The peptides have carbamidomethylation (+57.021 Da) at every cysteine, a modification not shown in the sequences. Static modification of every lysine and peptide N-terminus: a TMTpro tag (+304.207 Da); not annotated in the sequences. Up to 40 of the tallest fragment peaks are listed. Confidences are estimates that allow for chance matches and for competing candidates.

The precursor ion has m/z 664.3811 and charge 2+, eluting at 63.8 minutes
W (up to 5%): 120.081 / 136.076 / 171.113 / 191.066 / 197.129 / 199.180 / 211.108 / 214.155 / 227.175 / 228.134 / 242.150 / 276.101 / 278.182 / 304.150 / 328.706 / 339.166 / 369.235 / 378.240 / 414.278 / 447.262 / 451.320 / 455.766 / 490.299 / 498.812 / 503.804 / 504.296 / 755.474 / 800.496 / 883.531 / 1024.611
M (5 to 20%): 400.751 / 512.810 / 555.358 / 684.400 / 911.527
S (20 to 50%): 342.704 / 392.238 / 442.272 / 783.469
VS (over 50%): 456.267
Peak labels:
- int. LG, 171.113
- y(2), 191.066
- int. IL-CO, 199.180
- int. QI-CO, 214.155
- int. IL, 227.175
- int. VQ, 228.134
- int. QI, 242.150
- y(3), 304.150
- b(4)²⁺, 392.238
- a(1), 414.278
- b(1), 442.272
- b(5)-H2O²⁺, 447.262
- b(5)²⁺, 456.267
- b(6)-H2O²⁺, 503.804
- b(6)-NH3²⁺, 504.296
- b(6)²⁺, 512.810
- b(2), 555.358
- b(3), 684.400
- a(4), 755.474
- b(4), 783.469
- a(5), 883.531
- b(5), 911.527
- b(6), 1024.611
Call: HIEVQILGD 0.99
Mods: only the fixed ones; Precursor mass error: +0.6 ppm; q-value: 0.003; Measured neutral mass: 1326.748 Da; Cleavage: one end was not made by the enzyme; Stretches of unproven order: G8-D9

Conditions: Sampled organism(s): Mus musculus. Enzyme used for proteolysis: trypsin. Precursor fragmentation: HCD.